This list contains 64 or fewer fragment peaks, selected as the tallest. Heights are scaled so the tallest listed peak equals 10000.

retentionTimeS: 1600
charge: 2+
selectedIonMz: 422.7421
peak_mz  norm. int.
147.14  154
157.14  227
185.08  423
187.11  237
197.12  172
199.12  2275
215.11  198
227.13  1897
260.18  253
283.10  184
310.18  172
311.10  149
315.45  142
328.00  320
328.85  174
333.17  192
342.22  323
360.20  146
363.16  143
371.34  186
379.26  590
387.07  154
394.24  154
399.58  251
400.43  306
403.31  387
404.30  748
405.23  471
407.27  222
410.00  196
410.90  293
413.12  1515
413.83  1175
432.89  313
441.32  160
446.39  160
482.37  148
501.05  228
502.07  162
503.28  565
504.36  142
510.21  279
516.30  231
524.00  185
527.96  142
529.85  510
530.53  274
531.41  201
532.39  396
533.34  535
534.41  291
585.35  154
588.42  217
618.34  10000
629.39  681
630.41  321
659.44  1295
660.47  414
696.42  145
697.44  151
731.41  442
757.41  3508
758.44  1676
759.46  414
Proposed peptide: LIDGGELK [high, 99%]
Measured neutral mass: 843.470 Da
Assigned peaks: y(2) (260.18), y(5) (503.28), y(6) (618.34), y(7) (731.41), b(2) (227.13), b(3) (342.22), a(2) (199.12), prec-H2O++ (413.83), y(5) iso1 (504.36)

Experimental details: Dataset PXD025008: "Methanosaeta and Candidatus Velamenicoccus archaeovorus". Conditions of this sample: run type: fraction series; organism: Methanosaeta and Candidatus Velamenicoccus archaeovorus (enrichment culture); material: cells; medium: methanogenic medium with limonene as carbon source; extract: 10 000 S pellet (10kS cells); fraction: gel slice 02. Enzymatic digestion was performed using trypsin. Mass spectrometer LTQ Orbitrap Velos, fragmentation CID. Expect fragment mass errors of up to 0.5 m/z.